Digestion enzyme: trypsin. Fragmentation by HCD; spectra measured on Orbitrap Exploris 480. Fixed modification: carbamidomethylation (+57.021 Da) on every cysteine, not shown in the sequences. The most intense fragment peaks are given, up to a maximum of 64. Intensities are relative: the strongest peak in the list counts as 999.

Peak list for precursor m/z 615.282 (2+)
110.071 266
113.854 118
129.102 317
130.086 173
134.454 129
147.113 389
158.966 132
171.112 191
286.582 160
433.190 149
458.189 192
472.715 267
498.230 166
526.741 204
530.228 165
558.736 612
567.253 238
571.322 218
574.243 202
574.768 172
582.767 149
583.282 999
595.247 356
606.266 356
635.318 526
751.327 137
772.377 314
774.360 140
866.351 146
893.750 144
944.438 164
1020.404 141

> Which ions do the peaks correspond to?
110.071 is immonium H; 129.102 is y1-H2O; 130.086 is y1-NH3; 147.113 is y1; 171.112 is b2; 433.190 is b9++; 458.189 is b5; 472.715 is y9++; 498.230 is y10-CH4SO++; 526.741 is y11-CH4SO++; 530.228 is y10++; 558.736 is y11++; 567.253 is a6; 571.322 is y6-CH4SO; 583.282 is precursor-CH4SO++; 595.247 is b6; 606.266 is precursor-H2O++; 635.318 is y6; 751.327 is b8; 772.377 is y7; 944.438 is y9

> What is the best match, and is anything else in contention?
1. IGDGDHGVNM[Oxidation]AK, probability 99%